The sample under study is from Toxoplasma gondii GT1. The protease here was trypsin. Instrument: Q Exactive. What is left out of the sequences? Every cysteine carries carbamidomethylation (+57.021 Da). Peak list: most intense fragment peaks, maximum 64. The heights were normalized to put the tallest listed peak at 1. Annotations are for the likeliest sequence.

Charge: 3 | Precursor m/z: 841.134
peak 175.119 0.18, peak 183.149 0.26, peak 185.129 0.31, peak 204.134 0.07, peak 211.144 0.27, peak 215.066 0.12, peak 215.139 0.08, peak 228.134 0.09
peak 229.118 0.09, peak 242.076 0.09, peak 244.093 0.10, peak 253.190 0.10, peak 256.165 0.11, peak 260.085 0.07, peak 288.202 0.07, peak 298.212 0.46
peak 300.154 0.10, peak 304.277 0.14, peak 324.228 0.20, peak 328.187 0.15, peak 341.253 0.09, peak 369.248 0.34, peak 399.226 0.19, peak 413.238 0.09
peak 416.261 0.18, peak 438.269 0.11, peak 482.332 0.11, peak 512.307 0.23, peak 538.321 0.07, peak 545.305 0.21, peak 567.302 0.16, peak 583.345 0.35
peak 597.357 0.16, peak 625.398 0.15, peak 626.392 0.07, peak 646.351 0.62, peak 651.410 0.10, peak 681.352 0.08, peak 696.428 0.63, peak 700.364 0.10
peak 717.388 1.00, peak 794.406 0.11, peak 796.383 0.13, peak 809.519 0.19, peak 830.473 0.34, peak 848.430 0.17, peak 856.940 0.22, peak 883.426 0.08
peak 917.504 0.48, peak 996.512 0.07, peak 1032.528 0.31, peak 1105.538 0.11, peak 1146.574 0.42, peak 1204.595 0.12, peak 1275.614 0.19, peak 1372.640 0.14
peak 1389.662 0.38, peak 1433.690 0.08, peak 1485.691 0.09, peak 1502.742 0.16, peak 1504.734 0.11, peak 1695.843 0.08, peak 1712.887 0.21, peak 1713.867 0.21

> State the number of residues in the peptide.
Residue count: 23.

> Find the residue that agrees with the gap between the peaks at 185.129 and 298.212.
Subtraction gives 113.083, which matches the residue mass of leucine or isoleucine (L/I) (113.084).

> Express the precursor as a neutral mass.
2520.380 Da, obtained as 3 × (m/z − 1.00728).

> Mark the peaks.
y1 175.12; y2 288.20; y3 416.26; y4 545.31; y5 646.35; y6 717.39; y7 830.47; y8 917.50; y9 1032.53; y10 1146.57; y11 1275.61; y12 1389.66; y13 1502.74; y15 1712.89; y15²⁺ 856.94; b2 185.13; b3 298.21; b4 369.25; b5 482.33; b6 597.36; b7 696.43; b8 809.52; y6-NH3 700.36; y12-NH3 1372.64; y15-NH3 1695.84; y15-NH3²⁺ 848.43; a4 341.25; IP-CO internal 183.15; IP internal 211.14; IN internal 228.13; LD internal 229.12; NE internal 244.09; ALD internal 300.15; IPI internal 324.23; LDV internal 328.19; ALDV internal 399.23; LALD internal 413.24; PIIN internal 438.27; PIINEN internal 681.35

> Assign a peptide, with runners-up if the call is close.
- ALLALDVIPIINENDSLATEQLR (confidence 99%)

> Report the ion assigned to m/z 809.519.
m/z 809.519 is labelled b8, which refers to the first 8 residues (ALLALDVI), charge 1+.

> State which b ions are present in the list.
b2, b3, b4, b5, b6, b7 and b8.

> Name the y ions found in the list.
y1, y2, y3, y4, y5, y6, y7, y8, y9, y10, y11, y12, y13 and y15.

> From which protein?
Glutamate 5-kinase domain-containing protein (TGGT1_265010, S7UHV6), residues 265 to 287.